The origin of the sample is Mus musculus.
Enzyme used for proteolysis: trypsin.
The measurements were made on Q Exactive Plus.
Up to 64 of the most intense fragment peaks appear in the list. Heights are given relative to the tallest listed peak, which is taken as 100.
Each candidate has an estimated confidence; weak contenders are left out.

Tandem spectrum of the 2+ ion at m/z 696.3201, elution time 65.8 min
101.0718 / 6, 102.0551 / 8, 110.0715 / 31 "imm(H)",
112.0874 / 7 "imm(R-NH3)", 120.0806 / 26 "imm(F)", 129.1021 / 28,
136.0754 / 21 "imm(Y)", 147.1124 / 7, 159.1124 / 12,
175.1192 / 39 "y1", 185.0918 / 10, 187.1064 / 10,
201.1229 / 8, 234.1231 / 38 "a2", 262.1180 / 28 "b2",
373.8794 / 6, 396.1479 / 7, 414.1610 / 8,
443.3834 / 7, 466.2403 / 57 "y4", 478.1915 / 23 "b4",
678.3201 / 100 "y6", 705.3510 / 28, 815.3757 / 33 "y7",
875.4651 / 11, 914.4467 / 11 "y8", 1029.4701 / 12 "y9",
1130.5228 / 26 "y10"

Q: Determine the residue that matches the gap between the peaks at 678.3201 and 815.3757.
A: Taking the difference yields 137.0556, in agreement with histidine (H), residue mass 137.0589.

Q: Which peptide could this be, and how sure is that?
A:
  NFTDVHPDYGAR, 99%

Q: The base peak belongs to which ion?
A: m/z 678.3201 represents y6, namely the last 6 residues (PDYGAR), charge 1+.

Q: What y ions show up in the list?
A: y1, y4, y6, y7, y8, y9 and y10.

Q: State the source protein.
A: Catalase (Cat, P24270), residues 481 to 492.